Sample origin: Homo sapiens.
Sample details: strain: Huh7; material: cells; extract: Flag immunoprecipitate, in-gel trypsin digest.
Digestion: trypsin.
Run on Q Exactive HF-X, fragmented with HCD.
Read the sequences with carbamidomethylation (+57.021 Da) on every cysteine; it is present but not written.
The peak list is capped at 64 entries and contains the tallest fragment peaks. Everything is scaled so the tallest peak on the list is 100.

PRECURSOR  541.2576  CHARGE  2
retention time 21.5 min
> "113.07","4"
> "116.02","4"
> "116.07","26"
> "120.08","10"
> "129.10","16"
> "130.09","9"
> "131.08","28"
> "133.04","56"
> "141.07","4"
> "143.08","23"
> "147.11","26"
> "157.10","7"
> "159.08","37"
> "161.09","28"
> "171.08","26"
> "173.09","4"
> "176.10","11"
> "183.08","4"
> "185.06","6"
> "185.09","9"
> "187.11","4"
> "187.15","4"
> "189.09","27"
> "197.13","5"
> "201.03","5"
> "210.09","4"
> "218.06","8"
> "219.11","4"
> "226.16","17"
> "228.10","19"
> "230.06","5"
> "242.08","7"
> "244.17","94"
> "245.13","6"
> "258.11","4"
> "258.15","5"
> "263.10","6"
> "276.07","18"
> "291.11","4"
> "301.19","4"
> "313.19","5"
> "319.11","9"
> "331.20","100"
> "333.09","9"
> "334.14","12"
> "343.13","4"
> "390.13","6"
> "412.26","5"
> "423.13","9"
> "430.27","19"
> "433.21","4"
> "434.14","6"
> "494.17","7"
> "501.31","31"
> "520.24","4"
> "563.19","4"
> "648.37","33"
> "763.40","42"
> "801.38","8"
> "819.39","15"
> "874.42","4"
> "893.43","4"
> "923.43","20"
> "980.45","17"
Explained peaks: 147.11: y1+ +K, 244.17: y2+ +P, 331.20: y3+ +S, 430.27: y4+ +V, 501.31: y5+ +A, 648.37: y6+ +F, 763.40: y7+ +D, 923.43: y8+ +C, 980.45: y9+ +G, 159.08: b2+ +TG, 319.11: b3+ +C, 434.14: b4+ +D, 129.10: y1-H2O+, 130.09: y1-NH3+, 226.16: y2-H2O+, 313.19: y3-H2O+, 412.26: y4-H2O+, 141.07: b2-H2O+, 563.19: b5-H2O+, 131.08: a2+, 291.11: a3+, 157.10: int(SP-CO), 185.09: int(SP), 187.11: int(VS), 218.06: int(GC), 219.11: int(FA), 258.15: int(AVS), 263.10: int(DF), 276.07: int(CD), 333.09: int(GCD), 334.14: int(DFA), 423.13: int(CDF), 433.21: int(DFAV), 494.17: int(CDFA), 120.08: imm(F), 133.04: imm(C(cam))
Likeliest peptide: TGCDFAVSPK (99%)
Mods: only the fixed ones
Chemical formula: C46H72N12O16S
Precursor error: +8.9 ppm
Explained intensity: 72%
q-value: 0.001
Species: Homo sapiens
Precursor neutral mass: 1080.501 Da
Residues whose order the peaks leave open: none